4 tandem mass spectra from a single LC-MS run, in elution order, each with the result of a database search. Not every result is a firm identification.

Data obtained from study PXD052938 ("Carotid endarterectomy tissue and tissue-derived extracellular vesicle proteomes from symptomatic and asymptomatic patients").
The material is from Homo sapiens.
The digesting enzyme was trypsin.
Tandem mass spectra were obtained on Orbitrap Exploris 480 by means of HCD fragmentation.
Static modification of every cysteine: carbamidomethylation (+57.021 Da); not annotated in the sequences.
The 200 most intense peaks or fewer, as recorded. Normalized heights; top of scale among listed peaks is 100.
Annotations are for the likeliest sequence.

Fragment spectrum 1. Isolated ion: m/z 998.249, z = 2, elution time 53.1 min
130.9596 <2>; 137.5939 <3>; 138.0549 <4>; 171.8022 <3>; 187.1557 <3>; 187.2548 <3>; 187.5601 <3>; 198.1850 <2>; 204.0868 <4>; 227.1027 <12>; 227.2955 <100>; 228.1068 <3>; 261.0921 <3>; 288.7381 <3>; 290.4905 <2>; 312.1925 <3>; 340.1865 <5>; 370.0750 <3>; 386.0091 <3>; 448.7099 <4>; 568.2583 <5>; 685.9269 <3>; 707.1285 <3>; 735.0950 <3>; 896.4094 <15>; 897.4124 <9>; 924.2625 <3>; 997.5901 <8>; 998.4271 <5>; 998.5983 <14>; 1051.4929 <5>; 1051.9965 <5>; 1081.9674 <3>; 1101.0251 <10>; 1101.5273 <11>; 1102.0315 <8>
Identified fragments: nothing assigned
Assignment: none found
Observed mass: 1994.483 Da

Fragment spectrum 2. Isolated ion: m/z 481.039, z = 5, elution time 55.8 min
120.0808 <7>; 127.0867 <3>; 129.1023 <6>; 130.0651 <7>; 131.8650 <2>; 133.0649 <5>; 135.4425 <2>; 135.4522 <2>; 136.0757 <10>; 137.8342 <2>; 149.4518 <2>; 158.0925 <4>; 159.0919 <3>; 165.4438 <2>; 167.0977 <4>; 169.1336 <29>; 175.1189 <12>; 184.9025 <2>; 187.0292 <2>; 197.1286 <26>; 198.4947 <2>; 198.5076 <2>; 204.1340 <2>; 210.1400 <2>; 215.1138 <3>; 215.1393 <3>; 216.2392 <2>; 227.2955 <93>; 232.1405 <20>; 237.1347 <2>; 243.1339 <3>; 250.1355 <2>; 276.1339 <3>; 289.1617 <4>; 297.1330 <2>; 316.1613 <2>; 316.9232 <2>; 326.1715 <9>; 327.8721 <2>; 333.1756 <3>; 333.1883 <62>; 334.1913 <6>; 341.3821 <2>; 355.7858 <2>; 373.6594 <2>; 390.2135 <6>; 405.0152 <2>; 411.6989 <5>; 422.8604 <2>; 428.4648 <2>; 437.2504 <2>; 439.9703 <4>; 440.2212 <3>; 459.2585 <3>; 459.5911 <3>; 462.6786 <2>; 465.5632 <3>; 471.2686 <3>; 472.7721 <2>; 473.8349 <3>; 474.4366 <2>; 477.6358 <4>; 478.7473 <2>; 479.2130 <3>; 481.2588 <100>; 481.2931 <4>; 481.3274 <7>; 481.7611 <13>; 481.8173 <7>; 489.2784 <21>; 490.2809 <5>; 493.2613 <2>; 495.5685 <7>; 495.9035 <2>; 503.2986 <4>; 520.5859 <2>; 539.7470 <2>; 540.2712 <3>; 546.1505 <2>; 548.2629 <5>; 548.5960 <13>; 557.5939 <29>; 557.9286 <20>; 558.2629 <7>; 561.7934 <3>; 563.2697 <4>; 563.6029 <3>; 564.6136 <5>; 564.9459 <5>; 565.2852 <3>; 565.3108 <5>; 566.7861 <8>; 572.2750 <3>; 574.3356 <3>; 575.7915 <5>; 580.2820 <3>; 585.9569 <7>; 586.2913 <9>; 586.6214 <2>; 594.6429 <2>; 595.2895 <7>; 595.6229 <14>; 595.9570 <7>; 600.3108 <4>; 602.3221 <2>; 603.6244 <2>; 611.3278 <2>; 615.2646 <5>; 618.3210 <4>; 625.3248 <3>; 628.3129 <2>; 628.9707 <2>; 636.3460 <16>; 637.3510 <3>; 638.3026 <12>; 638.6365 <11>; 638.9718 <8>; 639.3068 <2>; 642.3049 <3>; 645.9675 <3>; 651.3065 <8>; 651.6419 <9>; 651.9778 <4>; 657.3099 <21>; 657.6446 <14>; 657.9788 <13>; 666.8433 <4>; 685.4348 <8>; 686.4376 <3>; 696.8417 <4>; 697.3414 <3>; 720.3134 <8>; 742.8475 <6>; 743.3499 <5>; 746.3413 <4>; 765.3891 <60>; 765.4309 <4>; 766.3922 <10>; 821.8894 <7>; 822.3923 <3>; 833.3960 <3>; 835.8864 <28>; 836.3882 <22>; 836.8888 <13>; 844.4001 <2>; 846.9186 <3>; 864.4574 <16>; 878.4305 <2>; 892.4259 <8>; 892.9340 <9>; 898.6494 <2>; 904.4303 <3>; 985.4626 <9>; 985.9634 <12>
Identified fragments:
175.1189: y1
232.1405: y2
333.1883: y3
167.0977: y3++
489.2784: y5
618.3210: y6
479.2130: b7++
742.8475: b11++
495.5685: b11+++
835.8864: b12++
557.5939: b12+++
892.4259: b13++
595.2895: b13+++
638.3026: b14+++
985.4626: b15++
657.3099: b15+++
158.0925: y1-NH3
215.1138: y2-NH3
316.1613: y3-NH3
471.2686: y5-H2O
600.3108: y6-H2O
477.6358: prec-NH3^5
136.0757: imm(Y)
159.0919: imm(W)
334.1913: y3 isotope
490.2809: y5 isotope
495.9035: b11+++ isotope
557.9286: b12+++ isotope
558.2629: b12+++ 2nd isotope
595.6229: b13+++ isotope
595.9570: b13+++ 2nd isotope
638.6365: b14+++ isotope
638.9718: b14+++ 2nd isotope
639.3068: b14+++ 3rd isotope
657.6446: b15+++ isotope
657.9788: b15+++ 2nd isotope
743.3499: b11++ isotope
836.3882: b12++ isotope
836.8888: b12++ 2nd isotope
892.9340: b13++ isotope
985.9634: b15++ isotope
Assignment: YDHQREQELREWIEGVTGR
Confidence: secure
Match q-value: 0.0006; Protein: Calponin-1 (CNN1, P51911); Residues: 26-44; Protein's organism: Homo sapiens; Observed mass: 2400.159 Da; Order taken from the database: Y1-Q7, E8-E11

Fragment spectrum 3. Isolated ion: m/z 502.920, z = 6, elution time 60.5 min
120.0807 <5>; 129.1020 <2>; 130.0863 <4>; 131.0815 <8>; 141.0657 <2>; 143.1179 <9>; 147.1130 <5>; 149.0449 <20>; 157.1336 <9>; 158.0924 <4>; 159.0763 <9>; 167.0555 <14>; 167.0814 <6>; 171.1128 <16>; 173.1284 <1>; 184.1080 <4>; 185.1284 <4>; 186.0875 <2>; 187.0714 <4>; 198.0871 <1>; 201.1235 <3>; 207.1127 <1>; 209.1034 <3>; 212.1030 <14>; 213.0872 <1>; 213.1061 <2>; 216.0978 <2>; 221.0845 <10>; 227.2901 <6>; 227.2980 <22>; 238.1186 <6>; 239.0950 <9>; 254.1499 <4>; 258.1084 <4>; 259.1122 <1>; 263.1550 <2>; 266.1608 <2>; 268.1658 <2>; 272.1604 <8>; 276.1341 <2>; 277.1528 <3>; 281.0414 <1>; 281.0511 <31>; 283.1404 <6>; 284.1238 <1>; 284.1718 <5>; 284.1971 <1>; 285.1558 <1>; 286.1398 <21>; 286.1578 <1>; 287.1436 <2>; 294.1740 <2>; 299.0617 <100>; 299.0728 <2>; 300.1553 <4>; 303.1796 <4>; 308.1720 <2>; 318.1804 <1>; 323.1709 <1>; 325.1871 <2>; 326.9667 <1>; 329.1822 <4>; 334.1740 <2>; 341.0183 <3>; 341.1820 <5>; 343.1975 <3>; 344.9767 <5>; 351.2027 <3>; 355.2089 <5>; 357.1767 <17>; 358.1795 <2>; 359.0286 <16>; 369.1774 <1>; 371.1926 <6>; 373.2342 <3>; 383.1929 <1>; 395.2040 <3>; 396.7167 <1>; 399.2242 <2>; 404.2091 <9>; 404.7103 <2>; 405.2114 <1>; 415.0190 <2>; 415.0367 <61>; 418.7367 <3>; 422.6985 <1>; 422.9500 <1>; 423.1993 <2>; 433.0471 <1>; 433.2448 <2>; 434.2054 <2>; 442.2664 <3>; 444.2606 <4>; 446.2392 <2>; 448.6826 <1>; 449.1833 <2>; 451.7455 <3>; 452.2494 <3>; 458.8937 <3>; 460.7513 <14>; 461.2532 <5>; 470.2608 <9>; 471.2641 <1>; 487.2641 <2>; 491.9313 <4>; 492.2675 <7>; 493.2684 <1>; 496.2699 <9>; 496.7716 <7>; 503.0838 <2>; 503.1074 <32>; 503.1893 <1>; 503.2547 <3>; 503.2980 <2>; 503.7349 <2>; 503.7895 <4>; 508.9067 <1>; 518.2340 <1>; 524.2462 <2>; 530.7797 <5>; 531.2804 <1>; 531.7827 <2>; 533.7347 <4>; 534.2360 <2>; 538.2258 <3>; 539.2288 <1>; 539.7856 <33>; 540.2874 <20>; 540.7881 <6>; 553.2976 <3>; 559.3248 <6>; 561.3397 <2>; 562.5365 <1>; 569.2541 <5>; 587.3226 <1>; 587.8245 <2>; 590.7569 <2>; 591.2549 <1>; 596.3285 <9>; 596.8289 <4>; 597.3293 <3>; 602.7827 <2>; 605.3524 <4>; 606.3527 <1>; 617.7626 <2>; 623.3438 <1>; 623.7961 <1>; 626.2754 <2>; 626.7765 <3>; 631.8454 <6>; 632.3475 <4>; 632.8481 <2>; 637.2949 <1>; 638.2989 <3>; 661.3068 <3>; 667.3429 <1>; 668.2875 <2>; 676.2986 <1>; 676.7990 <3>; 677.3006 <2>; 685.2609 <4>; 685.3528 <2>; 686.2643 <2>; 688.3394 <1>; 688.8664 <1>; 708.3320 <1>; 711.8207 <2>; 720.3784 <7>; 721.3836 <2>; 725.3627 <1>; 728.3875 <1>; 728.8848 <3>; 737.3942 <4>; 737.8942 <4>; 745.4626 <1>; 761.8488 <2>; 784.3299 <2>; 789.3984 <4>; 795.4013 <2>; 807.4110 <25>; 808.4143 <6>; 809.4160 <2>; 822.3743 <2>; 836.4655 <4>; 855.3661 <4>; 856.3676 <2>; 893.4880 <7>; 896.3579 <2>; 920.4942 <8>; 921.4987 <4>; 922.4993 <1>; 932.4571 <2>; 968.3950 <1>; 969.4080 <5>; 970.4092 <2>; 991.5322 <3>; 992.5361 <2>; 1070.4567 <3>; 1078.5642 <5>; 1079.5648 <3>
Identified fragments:
147.1130: y1
284.1718: y2
355.2089: y3
492.2675: y4
605.3524: y5
303.1796: y5++
720.3784: y6
807.4110: y7
404.2091: y7++
920.4942: y8
460.7513: y8++
991.5322: y9
496.2699: y9++
1078.5642: y10
539.7856: y10++
596.3285: y11++
631.8454: y12++
688.8664: y13++
737.3942: y14++
491.9313: y14+++
171.1128: b2
286.1398: b3
357.1767: b4
470.2608: b5
685.3528: b7
129.1020: y1-H2O
130.0863: y1-NH3
266.1608: y2-H2O
789.3984: y7-H2O
395.2040: y7-H2O++
451.7455: y8-H2O++
487.2641: y9-H2O++
530.7797: y10-H2O++
587.3226: y11-H2O++
728.3875: y14-H2O++
728.8848: y14-NH3++
553.2976: b6-H2O
667.3429: b7-H2O
761.8488: b15-NH3++
143.1179: a2
329.1822: a4
442.2664: a5
254.1499: ALS-H2O internal
258.1084: ADA internal
272.1604: ALS internal
283.1404: PNA internal
285.1558: NAV internal
300.1553: DAL internal
308.1720: VAH internal
343.1975: ALSA internal
371.1926: ADAL internal
423.1993: AHVD internal
259.1122: ADA internal isotope
287.1436: b3 isotope
358.1795: b4 isotope
404.7103: y7++ isotope
405.2114: y7++ 2nd isotope
452.2494: y8-H2O++ isotope
461.2532: y8++ isotope
471.2641: b5 isotope
493.2684: y4 isotope
496.7716: y9++ isotope
531.2804: y10-H2O++ isotope
540.2874: y10++ isotope
540.7881: y10++ 2nd isotope
587.8245: y11-H2O++ isotope
596.8289: y11++ isotope
597.3293: y11++ 2nd isotope
606.3527: y5 isotope
632.3475: y12++ isotope
632.8481: y12++ 2nd isotope
721.3836: y6 isotope
737.8942: y14++ isotope
808.4143: y7 isotope
809.4160: y7 2nd isotope
921.4987: y8 isotope
922.4993: y8 2nd isotope
992.5361: y9 isotope
1079.5648: y10 isotope
Assignment: VADALTNAVAHVDDM[+15.9949]PNALSALSDLHAHK
Confidence: secure
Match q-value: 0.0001; Protein: Hemoglobin subunit alpha (HBA1, P69905); Residues: 63-91; Protein's organism: Homo sapiens; Observed mass: 3011.476 Da; Order taken from the database: V1-A2, T6-N7, A8-M15

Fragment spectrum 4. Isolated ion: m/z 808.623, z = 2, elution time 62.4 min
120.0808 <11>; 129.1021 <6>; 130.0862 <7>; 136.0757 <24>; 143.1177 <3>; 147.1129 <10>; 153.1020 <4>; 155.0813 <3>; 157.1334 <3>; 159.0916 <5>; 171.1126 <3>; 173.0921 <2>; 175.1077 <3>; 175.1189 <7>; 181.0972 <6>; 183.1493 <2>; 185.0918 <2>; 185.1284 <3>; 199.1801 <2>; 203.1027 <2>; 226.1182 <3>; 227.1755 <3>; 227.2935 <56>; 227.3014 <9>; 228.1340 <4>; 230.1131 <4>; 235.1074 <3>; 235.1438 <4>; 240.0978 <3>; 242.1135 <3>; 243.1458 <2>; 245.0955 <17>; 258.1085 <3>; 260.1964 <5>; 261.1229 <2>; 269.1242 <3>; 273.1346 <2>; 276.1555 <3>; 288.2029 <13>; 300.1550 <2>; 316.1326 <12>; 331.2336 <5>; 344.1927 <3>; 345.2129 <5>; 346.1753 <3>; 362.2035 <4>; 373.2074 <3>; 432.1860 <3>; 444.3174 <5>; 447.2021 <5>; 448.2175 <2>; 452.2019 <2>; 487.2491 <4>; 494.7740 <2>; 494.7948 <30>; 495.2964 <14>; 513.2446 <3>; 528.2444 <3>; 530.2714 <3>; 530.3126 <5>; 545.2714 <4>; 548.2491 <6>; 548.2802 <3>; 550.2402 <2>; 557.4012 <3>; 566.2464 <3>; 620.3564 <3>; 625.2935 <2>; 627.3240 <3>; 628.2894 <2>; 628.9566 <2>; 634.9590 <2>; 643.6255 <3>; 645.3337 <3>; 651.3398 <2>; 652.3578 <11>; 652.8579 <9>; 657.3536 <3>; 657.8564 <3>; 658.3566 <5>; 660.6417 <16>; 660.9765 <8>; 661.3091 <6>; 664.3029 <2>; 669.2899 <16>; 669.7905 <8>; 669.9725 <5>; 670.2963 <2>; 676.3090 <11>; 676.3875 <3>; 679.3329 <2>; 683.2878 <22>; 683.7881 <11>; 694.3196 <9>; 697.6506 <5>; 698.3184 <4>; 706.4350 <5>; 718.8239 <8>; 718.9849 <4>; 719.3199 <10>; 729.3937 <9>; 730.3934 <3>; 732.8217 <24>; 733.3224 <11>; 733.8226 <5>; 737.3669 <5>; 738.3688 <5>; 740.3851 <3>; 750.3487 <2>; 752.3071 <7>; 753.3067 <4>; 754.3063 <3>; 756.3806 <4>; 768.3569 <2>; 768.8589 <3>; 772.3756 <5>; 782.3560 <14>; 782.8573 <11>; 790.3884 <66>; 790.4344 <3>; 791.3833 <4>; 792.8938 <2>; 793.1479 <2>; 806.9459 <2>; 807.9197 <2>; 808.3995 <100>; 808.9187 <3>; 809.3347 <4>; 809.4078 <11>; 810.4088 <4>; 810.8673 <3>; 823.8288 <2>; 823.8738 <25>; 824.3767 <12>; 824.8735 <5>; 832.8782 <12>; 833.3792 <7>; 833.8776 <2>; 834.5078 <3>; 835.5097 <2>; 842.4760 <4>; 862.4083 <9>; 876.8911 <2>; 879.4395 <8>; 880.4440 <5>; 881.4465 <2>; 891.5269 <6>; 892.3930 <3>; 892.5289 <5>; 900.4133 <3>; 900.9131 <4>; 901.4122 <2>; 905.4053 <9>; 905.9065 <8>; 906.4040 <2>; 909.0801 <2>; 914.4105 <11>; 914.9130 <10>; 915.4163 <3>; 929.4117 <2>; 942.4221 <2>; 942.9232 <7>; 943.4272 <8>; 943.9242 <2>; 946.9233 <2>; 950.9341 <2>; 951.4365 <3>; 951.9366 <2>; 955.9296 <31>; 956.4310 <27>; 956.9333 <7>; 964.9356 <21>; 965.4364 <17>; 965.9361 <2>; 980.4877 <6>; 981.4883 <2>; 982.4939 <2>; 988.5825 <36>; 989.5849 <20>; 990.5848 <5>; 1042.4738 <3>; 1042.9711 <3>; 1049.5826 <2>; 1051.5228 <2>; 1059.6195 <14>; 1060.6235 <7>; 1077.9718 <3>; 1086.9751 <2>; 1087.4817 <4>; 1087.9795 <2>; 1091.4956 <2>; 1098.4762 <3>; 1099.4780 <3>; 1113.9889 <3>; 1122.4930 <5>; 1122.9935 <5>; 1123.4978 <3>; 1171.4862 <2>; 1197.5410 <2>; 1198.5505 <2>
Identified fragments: nothing assigned
Assignment: no reliable match
Observed mass: 1615.231 Da